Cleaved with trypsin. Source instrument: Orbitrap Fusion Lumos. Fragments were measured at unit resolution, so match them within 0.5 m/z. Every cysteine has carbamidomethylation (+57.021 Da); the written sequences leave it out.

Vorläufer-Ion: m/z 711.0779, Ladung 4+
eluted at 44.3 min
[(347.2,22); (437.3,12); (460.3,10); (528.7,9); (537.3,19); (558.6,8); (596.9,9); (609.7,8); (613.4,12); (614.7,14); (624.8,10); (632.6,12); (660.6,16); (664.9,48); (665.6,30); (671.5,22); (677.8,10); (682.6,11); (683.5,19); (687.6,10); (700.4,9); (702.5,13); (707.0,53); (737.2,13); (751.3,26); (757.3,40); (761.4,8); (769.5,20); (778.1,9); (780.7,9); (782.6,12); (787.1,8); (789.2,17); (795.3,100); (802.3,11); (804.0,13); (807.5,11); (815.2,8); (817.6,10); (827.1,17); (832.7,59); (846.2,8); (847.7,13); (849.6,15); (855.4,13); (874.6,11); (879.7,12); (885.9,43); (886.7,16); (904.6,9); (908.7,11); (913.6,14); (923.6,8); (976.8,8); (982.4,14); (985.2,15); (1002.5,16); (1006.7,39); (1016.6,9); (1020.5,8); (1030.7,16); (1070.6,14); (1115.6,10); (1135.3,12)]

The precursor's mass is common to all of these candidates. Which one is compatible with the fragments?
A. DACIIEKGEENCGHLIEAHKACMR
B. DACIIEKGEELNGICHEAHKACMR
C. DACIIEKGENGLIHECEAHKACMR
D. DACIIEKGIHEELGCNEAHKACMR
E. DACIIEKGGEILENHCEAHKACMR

Selected: A, DACIIEKGEENCGHLIEAHKACMR.

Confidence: 0.99
Peak assignments: 537.3 y4, 1002.5 y8, 1115.6 y9, 683.5 y11++, 913.6 y15++, 609.7 y15+++, 1006.7 y17++, 1070.6 y18++, 1135.3 y19++, 757.3 y19+++, 832.7 y21+++, 885.9 y22+++, 347.2 b3, 460.3 b4, 702.5 b6, 1016.6 b9, 807.5 b14++, 985.2 b17++, 1020.5 b18++, 707.0 parent-H2O++++